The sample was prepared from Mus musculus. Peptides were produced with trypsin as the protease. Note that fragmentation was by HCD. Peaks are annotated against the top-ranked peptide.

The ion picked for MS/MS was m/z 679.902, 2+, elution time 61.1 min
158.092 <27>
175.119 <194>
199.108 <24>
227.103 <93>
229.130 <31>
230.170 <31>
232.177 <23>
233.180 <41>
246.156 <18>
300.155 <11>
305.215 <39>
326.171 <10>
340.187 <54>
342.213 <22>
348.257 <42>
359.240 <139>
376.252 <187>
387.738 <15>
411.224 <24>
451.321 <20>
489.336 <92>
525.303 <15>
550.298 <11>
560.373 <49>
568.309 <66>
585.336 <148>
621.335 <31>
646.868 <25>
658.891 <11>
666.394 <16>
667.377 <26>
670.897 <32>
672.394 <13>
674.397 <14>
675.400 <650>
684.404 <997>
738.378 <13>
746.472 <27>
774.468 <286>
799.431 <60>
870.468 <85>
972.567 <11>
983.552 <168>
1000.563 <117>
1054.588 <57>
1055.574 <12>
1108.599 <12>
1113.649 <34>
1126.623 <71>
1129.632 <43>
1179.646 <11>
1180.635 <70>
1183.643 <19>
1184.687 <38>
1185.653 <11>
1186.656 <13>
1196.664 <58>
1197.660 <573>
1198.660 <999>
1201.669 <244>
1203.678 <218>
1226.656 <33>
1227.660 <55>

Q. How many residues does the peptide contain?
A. It contains 10 residues.

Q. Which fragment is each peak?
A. 175.12 [y1 +R], 246.16 [y2 +A], 359.24 [y3 +L], 585.34 [y5 +PE], 684.40 [y6 +V], 799.43 [y7 +D], 870.47 [y8 +A], 983.55 [y9 +L], 376.25 [b1 +[+304.2071]-A], 489.34 [b2 +L], 560.37 [b3 +A], 675.40 [b4 +D], 774.47 [b5 +V], 1000.56 [b7 +PE], 1113.65 [b8 +L], 1184.69 [b9 +A], 158.09 [y1-NH3], 229.13 [y2-NH3], 342.21 [y3-NH3], 568.31 [y5-NH3], 666.39 [y6-H2O], 667.38 [y6-NH3], 348.26 [a1], 746.47 [a5], 972.57 [a7], 670.90 [precursor-H2O++], 199.11 [int. PE-CO], 227.10 [int. PE], 300.16 [int. LAD], 326.17 [int. VPE], 340.19 [int. PEL], 411.22 [int. PELA], 305.22 [tag ion]

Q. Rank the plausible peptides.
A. [+304.2071]-ALADVPELAR
Probability correct: 99%

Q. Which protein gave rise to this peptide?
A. 1,4-alpha-glucan-branching enzyme (Gbe1, Q9D6Y9), residues 21 to 30; the same sequence is also encoded elsewhere (other genes: 2).

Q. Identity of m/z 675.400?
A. The signal at m/z 675.400 is annotated b4: the first 4 residues (ALAD), charge 1+.

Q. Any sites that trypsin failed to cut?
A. Zero missed sites.

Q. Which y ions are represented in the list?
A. y1, y2, y3, y5, y6, y7, y8 and y9.